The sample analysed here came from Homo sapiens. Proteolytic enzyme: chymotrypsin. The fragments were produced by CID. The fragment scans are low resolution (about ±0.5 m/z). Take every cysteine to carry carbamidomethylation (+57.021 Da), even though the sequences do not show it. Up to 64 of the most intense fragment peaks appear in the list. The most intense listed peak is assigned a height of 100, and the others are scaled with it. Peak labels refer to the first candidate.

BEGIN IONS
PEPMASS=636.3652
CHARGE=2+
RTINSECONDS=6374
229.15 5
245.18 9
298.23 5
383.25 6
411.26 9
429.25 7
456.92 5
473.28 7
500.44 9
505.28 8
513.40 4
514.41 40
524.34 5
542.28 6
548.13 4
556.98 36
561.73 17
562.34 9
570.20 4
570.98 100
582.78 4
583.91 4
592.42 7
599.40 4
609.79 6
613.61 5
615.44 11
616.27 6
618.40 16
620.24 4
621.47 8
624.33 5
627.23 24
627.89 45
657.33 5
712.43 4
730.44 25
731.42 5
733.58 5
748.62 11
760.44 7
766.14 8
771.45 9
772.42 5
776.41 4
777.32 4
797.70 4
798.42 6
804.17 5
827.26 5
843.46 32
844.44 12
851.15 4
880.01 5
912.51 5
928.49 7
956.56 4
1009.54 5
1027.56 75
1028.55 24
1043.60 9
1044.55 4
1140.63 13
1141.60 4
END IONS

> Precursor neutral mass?
Evaluating 2 × (m/z − 1.00728) gives 1270.716 Da.

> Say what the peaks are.
  245.18 y2+ +IL
  500.44 y4+ +RV
  615.44 y5+ +D
  730.44 y6+ +D
  843.46 y7+ +I
  956.56 y8+ +I
  1043.60 y9+ +S
  229.15 b2+ +LD
  429.25 b4+ +SI
  542.28 b5+ +I
  657.33 b6+ +D
  772.42 b7+ +D
  928.49 b8+ +R
  1027.56 b9+ +V
  514.41 b9++
  1140.63 b10+ +I
  712.43 y6-H2O+
  298.23 b3-H2O+
  411.26 b4-H2O+
  524.34 b5-H2O+
  1009.54 b9-H2O+
  570.98 b10++ or y10-H2O++
  627.23 precursor-H2O++
  616.27 y5+ isotope
  731.42 y6+ isotope
  844.44 y7+ isotope
  1028.55 b9+ isotope
  1044.55 y9+ isotope

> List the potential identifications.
{"LDSIIDDRVIL": 0.99}

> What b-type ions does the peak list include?
b2, b4, b5, b6, b7, b8, b9 and b10.

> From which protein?
Lambda-crystallin homolog (CRYL1, Q9Y2S2), residues 109 to 119.